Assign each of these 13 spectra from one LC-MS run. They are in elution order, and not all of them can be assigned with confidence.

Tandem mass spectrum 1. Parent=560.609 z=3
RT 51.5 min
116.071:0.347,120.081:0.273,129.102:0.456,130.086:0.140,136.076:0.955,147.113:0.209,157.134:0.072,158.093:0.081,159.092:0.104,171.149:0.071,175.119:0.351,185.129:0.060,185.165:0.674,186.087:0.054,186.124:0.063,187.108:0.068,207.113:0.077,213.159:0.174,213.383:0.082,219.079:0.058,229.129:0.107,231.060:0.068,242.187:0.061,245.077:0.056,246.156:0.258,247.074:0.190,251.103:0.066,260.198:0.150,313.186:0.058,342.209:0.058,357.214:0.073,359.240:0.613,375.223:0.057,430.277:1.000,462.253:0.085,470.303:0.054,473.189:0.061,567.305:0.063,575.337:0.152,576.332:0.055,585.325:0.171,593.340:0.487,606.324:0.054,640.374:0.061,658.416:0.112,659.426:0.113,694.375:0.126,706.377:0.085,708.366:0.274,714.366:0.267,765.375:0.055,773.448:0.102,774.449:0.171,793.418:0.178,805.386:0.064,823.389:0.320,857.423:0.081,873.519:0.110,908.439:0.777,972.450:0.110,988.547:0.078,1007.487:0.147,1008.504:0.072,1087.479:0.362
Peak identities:
175.119  y1
246.156  y2
359.240  y3
430.277  y4
593.340  y5
708.366  y6
823.389  y7
242.187  b2
357.214  b3
470.303  b4
585.325  b5
714.366  b6
857.423  b7
972.450  b8
1087.479  b9
158.093  y1-NH3
229.129  y2-NH3
342.209  y3-NH3
805.386  y7-H2O
157.134  internal-AI-CO
185.129  internal-AI
231.060  internal-DD
245.077  internal-DE
473.189  internal-DLDE
136.076  Y immonium
Leading candidate: KLDLDEE(+14.02)DDYAIAR (0.85)
Modifications: methylation on E7 | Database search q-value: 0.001

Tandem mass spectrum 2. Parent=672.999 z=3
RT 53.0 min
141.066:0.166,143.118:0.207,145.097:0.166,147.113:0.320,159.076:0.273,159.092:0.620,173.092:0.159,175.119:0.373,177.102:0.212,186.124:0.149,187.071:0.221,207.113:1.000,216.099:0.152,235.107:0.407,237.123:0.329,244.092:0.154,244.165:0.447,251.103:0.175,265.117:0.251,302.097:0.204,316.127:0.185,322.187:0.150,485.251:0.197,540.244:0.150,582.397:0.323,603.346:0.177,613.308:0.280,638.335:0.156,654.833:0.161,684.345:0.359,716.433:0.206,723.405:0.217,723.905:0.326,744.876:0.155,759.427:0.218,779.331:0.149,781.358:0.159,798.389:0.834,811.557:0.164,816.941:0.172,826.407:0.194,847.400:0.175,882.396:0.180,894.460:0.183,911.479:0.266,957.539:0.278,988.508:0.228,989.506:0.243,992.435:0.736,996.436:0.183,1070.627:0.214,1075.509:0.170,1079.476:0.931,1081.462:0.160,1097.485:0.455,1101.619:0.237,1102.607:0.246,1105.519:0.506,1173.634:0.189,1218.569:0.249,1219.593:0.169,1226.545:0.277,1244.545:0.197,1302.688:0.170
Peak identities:
175.119  y1
322.187  y2
485.251  y3
613.308  y4
684.345  y5
798.389  y6
911.479  y7
265.117  b2
992.435  b8
1105.519  b9
781.358  y6-NH3
237.123  a2
Leading candidate: TYERPESELLNAQYFR via the M+1 peak (0.99)
Modifications: none | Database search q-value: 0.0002

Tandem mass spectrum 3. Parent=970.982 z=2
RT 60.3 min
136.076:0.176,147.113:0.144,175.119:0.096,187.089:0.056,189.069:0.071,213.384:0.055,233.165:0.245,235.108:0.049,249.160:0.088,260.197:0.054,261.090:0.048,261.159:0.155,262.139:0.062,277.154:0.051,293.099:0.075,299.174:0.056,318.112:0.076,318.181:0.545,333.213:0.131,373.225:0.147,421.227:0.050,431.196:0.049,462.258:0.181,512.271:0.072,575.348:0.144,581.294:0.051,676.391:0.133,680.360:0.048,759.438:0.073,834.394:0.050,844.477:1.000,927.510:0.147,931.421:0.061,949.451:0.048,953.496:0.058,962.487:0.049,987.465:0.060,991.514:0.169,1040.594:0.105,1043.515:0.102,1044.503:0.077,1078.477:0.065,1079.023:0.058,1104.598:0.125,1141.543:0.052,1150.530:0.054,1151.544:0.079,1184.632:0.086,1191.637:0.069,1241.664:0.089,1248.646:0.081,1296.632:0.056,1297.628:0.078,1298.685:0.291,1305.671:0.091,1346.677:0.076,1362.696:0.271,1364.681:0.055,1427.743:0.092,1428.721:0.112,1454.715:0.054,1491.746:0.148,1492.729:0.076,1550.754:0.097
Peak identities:
147.113  y1
333.213  y3
462.258  y4
575.348  y5
676.391  y6
844.477  y8
991.514  y9
1104.598  y10
1191.637  y11
1248.646  y12
1305.671  y13
1362.696  y14
1491.746  y15
261.159  b2
318.181  b3
949.451  b10
927.510  y9-CH4SO
1040.594  y10-CH4SO
1427.743  y15-CH4SO
931.421  b10-H2O
1078.477  b11-H2O
233.165  a2
189.069  internal-GM
261.090  internal-ME
318.112  internal-GME
431.196  internal-LGME
512.271  internal-PATIE
Leading candidate: FLGMEGGGSLM(+15.99)PATIESVK via the M+1 peak (0.99)
Modifications: oxidation on M11 | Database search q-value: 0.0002

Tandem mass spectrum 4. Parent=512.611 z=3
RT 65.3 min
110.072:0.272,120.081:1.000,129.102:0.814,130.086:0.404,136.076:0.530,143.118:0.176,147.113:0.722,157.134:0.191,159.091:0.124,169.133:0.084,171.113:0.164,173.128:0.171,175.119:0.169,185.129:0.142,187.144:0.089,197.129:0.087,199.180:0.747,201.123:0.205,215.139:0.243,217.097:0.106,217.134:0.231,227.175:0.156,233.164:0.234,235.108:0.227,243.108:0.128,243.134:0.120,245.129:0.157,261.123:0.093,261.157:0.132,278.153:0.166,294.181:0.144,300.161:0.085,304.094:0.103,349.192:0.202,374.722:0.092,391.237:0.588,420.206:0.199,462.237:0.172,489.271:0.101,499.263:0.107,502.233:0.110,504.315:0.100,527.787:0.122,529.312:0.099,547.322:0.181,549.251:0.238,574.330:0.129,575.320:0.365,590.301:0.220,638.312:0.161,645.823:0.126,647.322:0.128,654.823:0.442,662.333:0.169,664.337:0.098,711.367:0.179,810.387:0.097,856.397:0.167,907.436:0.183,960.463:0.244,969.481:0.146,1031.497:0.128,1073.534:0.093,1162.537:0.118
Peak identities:
147.113  y1
278.153  y2
349.192  y3
590.301  y10²⁺
654.823  y11²⁺
711.367  y12²⁺
227.175  b2
129.102  y1-H2O
130.086  y1-NH3
261.123  y2-NH3
645.823  y11-H2O²⁺
527.787  b9-NH3²⁺
199.180  a2
120.081  F immonium
Leading candidate: LLEMALRFPDAMK via the M+1 peak (0.99)
Modifications: none | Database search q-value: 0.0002

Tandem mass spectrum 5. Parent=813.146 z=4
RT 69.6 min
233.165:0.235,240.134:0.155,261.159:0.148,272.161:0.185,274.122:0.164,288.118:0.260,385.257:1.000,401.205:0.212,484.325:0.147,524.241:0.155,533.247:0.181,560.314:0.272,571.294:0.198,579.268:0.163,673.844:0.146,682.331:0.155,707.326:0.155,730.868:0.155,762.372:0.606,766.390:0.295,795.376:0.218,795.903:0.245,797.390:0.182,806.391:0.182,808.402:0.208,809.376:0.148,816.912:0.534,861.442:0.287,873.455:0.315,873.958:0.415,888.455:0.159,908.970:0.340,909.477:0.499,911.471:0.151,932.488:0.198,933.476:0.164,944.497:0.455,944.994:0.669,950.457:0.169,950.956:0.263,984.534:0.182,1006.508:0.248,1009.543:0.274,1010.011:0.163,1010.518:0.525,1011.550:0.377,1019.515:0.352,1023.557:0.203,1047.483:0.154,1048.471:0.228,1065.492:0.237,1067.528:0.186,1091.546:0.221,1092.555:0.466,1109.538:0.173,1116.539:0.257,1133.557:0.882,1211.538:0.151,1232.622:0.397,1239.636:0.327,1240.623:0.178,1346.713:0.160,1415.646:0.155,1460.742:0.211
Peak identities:
560.314  y5
762.372  y7
861.442  y8
932.488  y9
1019.515  y10
1133.557  y11
1232.622  y12
1460.742  y14
730.868  y14²⁺
766.390  y15²⁺
816.912  y16²⁺
873.455  y17²⁺
908.970  y18²⁺
944.497  y19²⁺
1010.011  y20²⁺
1091.546  y21²⁺
707.326  b6
1065.492  b9
533.247  b9²⁺
1116.539  y11-NH3
808.402  y16-NH3²⁺
240.134  b2-NH3
1047.483  b9-H2O
1048.471  b9-NH3
524.241  b9-H2O²⁺
1211.538  b10-NH3
274.122  internal-MAA
288.118  internal-TGE
401.205  internal-LTAD
873.958  y17²⁺ isotope
909.477  y18²⁺ isotope
944.994  y19²⁺ isotope
1010.518  y20²⁺ isotope
Leading candidate: QKYTGETEQYMAALTADLVNSAVSDNGNKK via the M+3 peak (0.98)
Modifications: none | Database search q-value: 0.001

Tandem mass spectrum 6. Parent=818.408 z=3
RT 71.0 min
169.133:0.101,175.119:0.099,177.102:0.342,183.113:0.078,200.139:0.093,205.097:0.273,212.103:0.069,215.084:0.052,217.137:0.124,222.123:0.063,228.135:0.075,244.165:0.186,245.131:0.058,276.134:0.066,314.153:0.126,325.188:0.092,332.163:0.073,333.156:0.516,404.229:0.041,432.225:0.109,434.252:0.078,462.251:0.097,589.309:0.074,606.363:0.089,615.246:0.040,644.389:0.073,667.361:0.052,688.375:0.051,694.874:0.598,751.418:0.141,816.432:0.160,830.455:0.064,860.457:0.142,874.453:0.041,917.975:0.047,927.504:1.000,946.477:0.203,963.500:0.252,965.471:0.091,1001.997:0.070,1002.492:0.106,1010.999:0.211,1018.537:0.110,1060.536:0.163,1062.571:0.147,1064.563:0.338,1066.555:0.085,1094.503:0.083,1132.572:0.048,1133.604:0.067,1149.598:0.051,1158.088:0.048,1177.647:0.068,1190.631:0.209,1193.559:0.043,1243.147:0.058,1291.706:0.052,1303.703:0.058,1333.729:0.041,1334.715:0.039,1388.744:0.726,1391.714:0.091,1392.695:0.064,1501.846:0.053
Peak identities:
175.119  y1
644.389  y5
830.455  y7
927.504  y8
1064.563  y9
1177.647  y10
1388.744  y12
694.874  y12²⁺
751.418  y13²⁺
860.457  y15²⁺
917.975  y16²⁺
946.477  y17²⁺
1010.999  y18²⁺
1060.536  y19²⁺
205.097  b2
333.156  b3
432.225  b4
1001.997  y18-H2O²⁺
1002.492  y18-NH3²⁺
177.102  a2
404.229  a4
200.139  internal-QV-CO
212.103  internal-PN
217.137  internal-ML-CO
228.135  internal-QV
245.131  internal-ML
276.134  internal-FQ
314.153  internal-SML-H2O
325.188  internal-LPN
332.163  internal-SML
Leading candidate: GFQVEGDSMLPNLHPGEWVLAR via the M+1 peak (0.99)
Modifications: none | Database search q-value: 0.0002

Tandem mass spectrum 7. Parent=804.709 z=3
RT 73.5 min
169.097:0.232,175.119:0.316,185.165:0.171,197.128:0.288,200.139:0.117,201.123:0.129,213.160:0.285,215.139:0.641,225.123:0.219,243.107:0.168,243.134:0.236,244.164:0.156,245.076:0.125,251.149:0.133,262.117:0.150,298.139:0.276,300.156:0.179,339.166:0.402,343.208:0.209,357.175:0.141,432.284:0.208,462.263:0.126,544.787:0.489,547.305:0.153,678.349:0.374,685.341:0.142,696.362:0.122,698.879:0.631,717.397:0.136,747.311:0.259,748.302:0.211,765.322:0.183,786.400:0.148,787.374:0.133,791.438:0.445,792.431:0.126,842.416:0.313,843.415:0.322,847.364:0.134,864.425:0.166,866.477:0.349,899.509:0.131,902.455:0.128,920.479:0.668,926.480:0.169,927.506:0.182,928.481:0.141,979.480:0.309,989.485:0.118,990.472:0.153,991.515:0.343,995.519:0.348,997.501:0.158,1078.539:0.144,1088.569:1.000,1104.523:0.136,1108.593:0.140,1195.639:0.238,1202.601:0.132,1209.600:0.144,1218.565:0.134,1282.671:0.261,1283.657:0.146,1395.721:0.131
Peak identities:
432.284  y4
547.305  y5
678.349  y6
791.438  y7
920.479  y8
991.515  y9
1088.569  y10
544.787  y10²⁺
1202.601  y11
243.134  b2
357.175  b3
765.322  b6
902.455  y8-H2O
225.123  b2-H2O
339.166  b3-H2O
747.311  b6-H2O
748.302  b6-NH3
847.364  b7-NH3
215.139  a2
169.097  internal-PA
245.076  internal-DE
298.139  internal-PAE
Leading candidate: ELNMNYVDETNPAELMDTAIK via the M+1 peak (0.98)
Modifications: none | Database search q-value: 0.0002

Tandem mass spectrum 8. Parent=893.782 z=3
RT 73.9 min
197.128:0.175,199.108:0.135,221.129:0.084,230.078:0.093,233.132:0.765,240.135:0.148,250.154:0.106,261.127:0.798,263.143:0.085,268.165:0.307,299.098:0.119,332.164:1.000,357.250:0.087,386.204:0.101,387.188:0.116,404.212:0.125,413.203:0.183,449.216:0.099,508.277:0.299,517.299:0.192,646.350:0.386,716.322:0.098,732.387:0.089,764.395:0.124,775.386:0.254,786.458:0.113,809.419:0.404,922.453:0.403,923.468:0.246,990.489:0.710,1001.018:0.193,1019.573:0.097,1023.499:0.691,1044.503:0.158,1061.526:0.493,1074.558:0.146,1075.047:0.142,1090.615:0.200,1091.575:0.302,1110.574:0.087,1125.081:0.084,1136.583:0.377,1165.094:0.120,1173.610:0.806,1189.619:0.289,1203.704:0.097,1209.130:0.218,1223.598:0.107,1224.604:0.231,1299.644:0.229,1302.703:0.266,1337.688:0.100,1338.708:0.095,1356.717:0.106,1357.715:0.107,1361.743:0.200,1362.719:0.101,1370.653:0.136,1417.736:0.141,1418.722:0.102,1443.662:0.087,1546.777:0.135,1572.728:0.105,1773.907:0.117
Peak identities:
764.395  y6
990.489  y8
1061.526  y9
1189.619  y10
1302.703  y11
1417.736  y12
1546.777  y13
1773.907  y15
1001.018  y18²⁺
1074.558  y19²⁺
1125.081  y20²⁺
1173.610  y21²⁺
1209.130  y22²⁺
261.127  b2
332.164  b3
1044.503  y9-NH3
1165.094  y21-NH3²⁺
197.128  b2-CH4SO
268.165  b3-CH4SO
233.132  a2
199.108  internal-PT
Leading candidate: M(+15.99)IAPTFGGINLEDIKAPEAFEIER via the M+2 peak (0.90)
Modifications: oxidation on M1 | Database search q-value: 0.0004

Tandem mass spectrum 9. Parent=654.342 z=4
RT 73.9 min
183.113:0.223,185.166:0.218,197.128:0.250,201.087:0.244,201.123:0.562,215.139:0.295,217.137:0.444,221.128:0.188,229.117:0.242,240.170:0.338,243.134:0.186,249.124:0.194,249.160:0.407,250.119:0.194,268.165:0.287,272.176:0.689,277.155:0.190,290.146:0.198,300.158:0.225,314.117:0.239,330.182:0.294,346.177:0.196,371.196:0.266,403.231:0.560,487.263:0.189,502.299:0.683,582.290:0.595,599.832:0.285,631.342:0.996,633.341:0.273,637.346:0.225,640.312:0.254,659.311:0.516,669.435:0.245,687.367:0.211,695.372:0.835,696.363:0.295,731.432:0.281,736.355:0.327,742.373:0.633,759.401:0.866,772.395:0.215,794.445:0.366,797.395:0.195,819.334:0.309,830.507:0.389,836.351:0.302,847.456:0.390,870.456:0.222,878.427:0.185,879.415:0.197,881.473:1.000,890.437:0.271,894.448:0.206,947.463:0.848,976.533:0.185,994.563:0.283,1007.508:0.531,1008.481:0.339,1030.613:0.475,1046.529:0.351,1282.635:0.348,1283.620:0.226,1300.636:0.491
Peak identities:
290.146  y2
403.231  y3
502.299  y4
631.342  y5
759.401  y6
890.437  y7
947.463  y8
1046.529  y9
201.087  b2
1300.636  b11
742.373  y6-NH3
371.196  y6-H2O²⁺
314.117  b3-H2O
640.312  b6-H2O
1282.635  b11-H2O
1283.620  b11-NH3
268.165  internal-PGI
Leading candidate: EAMVNLITHYQPGIVGMQEVLDR via the M+1 peak (0.85)
Modifications: none | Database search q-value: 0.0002

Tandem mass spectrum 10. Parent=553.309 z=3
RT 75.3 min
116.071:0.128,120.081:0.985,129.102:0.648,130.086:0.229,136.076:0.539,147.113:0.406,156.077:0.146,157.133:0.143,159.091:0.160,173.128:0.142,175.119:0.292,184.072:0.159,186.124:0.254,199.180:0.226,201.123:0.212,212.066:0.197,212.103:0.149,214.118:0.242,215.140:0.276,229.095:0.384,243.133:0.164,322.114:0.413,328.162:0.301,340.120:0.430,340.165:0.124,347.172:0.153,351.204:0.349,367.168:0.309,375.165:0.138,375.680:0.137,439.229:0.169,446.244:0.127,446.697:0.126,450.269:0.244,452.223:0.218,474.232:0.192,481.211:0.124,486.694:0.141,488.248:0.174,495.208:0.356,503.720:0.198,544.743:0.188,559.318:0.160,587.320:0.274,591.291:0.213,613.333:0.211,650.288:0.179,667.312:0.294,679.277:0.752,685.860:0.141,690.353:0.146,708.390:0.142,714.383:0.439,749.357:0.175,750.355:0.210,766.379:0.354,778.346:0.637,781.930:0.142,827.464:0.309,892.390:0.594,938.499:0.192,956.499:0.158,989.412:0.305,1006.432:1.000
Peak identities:
147.113  y1
351.204  y3
450.269  y4
613.333  y5
714.383  y6
827.464  y7
956.499  y8
214.118  b3
474.232  b5
587.320  b6
130.086  y1-NH3
938.499  y8-H2O
129.102  a2
186.124  a3
559.318  a6
212.103  internal-GGP
375.165  internal-GGPY
120.081  F immonium
136.076  Y immonium
Leading candidate: VGGPYILEITYVGFK via the M+2 peak (0.99)
Modifications: none | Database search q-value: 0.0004

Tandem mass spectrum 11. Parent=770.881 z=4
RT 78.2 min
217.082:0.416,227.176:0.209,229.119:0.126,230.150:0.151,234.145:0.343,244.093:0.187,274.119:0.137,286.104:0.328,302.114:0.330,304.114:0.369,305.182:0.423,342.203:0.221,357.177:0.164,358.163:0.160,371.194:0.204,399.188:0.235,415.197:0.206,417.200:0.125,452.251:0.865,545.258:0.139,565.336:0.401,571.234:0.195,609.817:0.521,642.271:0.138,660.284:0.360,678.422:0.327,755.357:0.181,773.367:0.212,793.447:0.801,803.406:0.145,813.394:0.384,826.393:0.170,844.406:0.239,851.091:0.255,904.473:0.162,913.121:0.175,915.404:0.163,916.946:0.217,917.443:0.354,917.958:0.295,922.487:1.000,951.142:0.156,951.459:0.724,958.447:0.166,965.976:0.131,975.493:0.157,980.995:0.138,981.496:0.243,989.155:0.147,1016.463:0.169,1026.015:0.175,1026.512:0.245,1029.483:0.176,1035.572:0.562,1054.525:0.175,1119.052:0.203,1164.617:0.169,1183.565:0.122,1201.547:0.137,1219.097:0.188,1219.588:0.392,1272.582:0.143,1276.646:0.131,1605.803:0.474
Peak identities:
234.145  y2
305.182  y3
452.251  y4
565.336  y5
678.422  y6
793.447  y7
922.487  y8
1035.572  y9
1164.617  y10
1605.803  y14
803.406  y14²⁺
975.493  y17²⁺
1026.015  y18²⁺
217.082  b2
304.114  b3
417.200  b4
545.258  b5
660.284  b6
773.367  b7
844.406  b8
958.447  b9
1029.483  b10
1201.547  b22²⁺
904.473  y8-H2O
286.104  b3-H2O
399.188  b4-H2O
642.271  b6-H2O
755.357  b7-H2O
826.393  b8-H2O
227.176  internal-LI
229.119  internal-DL
230.150  internal-TK
244.093  internal-QD
342.203  internal-DLI
357.177  internal-IQD
358.163  internal-LED
371.194  internal-QEL
571.234  internal-PTDQE
1026.512  y18²⁺ isotope
Leading candidate: TDSIQDLANATDTKPTDQELEDLIFASK via the M+1 peak (0.99)
Modifications: none | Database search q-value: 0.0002

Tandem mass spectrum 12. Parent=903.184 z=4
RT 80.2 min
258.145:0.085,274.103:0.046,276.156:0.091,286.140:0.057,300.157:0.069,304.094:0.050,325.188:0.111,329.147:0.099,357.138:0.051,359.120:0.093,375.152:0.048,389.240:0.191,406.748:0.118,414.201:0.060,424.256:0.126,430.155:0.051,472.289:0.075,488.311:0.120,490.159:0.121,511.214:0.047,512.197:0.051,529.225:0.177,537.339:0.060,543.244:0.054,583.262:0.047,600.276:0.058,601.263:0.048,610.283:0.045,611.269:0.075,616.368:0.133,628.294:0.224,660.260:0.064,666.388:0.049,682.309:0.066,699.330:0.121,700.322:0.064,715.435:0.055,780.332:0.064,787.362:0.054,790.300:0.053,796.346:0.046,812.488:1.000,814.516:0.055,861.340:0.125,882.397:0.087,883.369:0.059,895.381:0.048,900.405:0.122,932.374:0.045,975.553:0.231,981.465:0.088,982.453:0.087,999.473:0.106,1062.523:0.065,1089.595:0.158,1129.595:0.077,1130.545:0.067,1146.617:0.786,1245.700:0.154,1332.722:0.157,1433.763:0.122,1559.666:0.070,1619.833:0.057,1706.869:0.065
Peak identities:
276.156  y2
389.240  y3
488.311  y4
616.368  y5
715.435  y6
812.488  y7
406.748  y7²⁺
975.553  y8
1089.595  y9
1146.617  y10
1332.722  y12
1433.763  y13
1619.833  y15
1706.869  y16
300.157  b3
414.201  b4
529.225  b5
628.294  b6
699.330  b7
900.405  b9
999.473  b10
1559.666  b16
258.145  y2-H2O
1129.595  y10-NH3
511.214  b5-H2O
512.197  b5-NH3
610.283  b6-H2O
611.269  b6-NH3
682.309  b7-NH3
796.346  b8-NH3
882.397  b9-H2O
981.465  b10-H2O
982.453  b10-NH3
274.103  internal-SGE
286.140  internal-DVA
325.188  internal-PVQ
329.147  internal-VND
359.120  internal-DGAD
375.152  internal-SGET
424.256  internal-PVQV
537.339  internal-PVQVI
Leading candidate: AEVNDVANSVMDGADAVMLSGETSVGNYPVQVIEK via the M+1 peak (0.99)
Modifications: none | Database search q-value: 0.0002

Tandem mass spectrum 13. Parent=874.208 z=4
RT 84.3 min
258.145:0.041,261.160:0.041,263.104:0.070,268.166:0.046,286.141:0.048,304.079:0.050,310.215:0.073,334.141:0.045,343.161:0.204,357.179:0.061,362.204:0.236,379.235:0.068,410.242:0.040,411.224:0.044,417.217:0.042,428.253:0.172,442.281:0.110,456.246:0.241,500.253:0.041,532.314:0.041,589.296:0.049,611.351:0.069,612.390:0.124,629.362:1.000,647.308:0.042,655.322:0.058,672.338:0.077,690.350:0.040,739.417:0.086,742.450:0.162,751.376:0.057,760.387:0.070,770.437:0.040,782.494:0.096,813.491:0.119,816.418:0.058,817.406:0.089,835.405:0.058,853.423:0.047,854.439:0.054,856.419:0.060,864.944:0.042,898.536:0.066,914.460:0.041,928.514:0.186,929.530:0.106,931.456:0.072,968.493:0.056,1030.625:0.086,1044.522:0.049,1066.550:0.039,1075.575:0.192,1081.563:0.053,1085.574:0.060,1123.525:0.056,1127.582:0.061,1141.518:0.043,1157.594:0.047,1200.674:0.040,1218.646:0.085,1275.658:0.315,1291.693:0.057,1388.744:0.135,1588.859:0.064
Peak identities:
362.204  y3
532.314  y5
629.362  y6
742.450  y7
813.491  y8
928.514  y9
1075.575  y10
1218.646  y11
1275.658  y12
1388.744  y13
1588.859  y15
343.161  b4
456.246  b5
1044.522  b11
258.145  y2-NH3
611.351  y6-H2O
854.439  b9-H2O
1127.582  b12-H2O
428.253  a5
263.104  internal-FD
268.166  internal-LPG
286.141  internal-VAD
310.215  internal-PVI
334.141  internal-FDA
417.217  internal-PTAF
589.296  internal-PTAFTA
Leading candidate: GVADIPTAFTATYGSGSPVISILGE(+14.02)FDALPGISQK (0.40)

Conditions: The sample analysed here came from Maribacter sp. MAR_2009_72. Experimental condition: strain: MAR_2009_72 (DSM 29384); material: cells; medium: HaHa_100V with 0.3 g/L casamino acids; treatment: galactose; dose: 2 g/L; time: harvest at OD600 0.25. The protease here was trypsin. For these measurements the instrument was Q Exactive HF and fragmentation was done by HCD.